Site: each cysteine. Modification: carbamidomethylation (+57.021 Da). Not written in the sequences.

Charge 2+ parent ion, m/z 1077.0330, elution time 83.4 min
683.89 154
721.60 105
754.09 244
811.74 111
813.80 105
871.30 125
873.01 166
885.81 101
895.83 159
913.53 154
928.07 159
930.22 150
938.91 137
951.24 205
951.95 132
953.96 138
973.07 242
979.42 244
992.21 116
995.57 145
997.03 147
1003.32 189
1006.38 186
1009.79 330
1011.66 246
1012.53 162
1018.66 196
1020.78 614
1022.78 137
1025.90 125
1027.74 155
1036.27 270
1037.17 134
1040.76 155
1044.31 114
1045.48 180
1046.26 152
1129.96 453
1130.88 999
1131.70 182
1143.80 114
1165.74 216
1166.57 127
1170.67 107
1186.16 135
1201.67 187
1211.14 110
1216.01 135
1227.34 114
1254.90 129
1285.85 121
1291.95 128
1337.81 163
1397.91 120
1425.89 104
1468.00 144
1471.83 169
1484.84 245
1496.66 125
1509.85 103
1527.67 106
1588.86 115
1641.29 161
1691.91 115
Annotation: no assignments
Possible sequences: no confident match
Measured neutral mass: 2152.051 Da

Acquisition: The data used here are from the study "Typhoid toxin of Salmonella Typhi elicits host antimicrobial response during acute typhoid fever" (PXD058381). Sample from Homo sapiens. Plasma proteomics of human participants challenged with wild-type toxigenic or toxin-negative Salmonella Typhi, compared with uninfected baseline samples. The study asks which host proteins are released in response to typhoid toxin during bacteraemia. Cleaved with trypsin. Spectra were acquired by CID fragmentation; the instrument was LTQ Orbitrap Elite. Fragment tolerance: 0.5 m/z.